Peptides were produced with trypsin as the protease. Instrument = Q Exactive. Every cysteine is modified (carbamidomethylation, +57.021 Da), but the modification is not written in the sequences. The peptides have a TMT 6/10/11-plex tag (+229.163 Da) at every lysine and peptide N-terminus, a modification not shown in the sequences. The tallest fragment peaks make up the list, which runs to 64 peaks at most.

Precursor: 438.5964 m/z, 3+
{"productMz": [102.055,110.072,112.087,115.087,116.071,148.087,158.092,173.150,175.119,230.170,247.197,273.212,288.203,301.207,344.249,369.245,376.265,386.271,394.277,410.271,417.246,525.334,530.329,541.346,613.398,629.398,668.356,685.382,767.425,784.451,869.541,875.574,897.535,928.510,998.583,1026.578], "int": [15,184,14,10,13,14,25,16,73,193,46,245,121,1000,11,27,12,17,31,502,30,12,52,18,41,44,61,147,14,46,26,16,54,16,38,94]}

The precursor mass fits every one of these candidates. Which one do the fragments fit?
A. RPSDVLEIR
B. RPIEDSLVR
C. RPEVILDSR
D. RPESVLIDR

The answer is RPSDVLEIR, option A. How many b and y ions does each candidate match? 11 for A, 3 for B, 3 for C and 3 for D.

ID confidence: very high
Annotation:
mz,ion
230.170,tag ion
685.382,b4
288.203,y2
1026.578,b7
175.119,y1
668.356,b4-17
897.535,b6
530.329,y4
784.451,b5
629.398,y5
998.583,a7
417.246,y3
869.541,a6
158.092,y1-17
386.271,b1
928.510,y8
102.055,E immonium
112.087,R-17 immonium
767.425,b5-17